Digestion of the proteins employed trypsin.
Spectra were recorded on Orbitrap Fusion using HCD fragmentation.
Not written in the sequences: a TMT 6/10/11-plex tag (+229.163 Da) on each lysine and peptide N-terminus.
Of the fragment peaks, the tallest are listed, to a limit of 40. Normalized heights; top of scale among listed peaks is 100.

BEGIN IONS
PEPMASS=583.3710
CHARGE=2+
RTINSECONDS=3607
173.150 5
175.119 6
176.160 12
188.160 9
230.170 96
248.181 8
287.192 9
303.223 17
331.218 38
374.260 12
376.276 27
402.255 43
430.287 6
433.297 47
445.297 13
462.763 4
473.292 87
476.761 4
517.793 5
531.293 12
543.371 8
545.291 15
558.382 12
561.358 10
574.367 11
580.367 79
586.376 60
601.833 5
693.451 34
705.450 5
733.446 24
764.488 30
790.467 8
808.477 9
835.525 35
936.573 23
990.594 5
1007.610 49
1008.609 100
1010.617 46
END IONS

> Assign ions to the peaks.
230.170 -> tag ion, 303.223 -> a1, 331.218 -> b1, 374.260 -> a2, 376.276 -> y1, 402.255 -> b2, 433.297 -> y2, 445.297 -> a3, 473.292 -> b3, 558.382 -> a4, 574.367 -> precursor-H2O++, 580.367 -> y3, 586.376 -> b4, 693.451 -> y4, 705.450 -> a5, 733.446 -> b5, 764.488 -> y5, 790.467 -> b6, 835.525 -> y6

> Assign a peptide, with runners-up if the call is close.
  TAAIFGK: 0.99

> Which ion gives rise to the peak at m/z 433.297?
Assignment for m/z 433.297: y2, i.e. the last 2 residues (GK), charge 1+.

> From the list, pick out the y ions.
y1, y2, y3, y4, y5 and y6.